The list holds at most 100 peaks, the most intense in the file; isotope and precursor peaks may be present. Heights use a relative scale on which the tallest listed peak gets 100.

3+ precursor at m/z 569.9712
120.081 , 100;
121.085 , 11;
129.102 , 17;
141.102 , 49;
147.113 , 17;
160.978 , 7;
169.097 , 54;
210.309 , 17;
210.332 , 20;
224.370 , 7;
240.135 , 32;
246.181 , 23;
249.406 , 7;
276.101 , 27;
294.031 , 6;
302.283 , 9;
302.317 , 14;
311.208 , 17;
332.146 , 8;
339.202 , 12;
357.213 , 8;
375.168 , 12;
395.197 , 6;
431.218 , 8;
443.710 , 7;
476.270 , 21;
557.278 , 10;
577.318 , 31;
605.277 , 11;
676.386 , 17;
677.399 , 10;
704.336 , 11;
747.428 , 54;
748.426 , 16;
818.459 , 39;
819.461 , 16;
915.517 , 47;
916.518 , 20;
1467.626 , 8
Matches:
1) AGM(ox)VVTFAPAAVTTEVK [99%]
Theoretical neutral mass: 1706.8913 Da; Observed mass: 1706.892 Da
Fragment ions:
120.081  immonium F
121.085  immonium F isotope
129.102  y1-H2O
141.102  int(AP-CO)
147.113  y1
169.097  int(AP)
240.135  int(APA)
246.181  y2
276.101  b3
332.146  int(TTE)
339.202  int(PAAV)
357.213  y3-H2O
375.168  b4
476.270  y4
557.278  b6-H2O
577.318  y5
676.386  y6
704.336  b7-H2O
747.428  y7
748.426  y7 isotope
818.459  y8
819.461  y8 isotope
915.517  y9
916.518  y9 isotope

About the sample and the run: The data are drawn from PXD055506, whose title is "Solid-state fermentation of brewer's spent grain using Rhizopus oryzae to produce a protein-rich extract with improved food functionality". Organisms in this study: Hordeum vulgare and Rhizopus arrhizus. Sample conditions: treatment: solid-state fermentation with Rhizopus oryzae; material: brewer's spent grain. Proteins were cut into peptides with trypsin. Instrument: Q Exactive HF, HCD.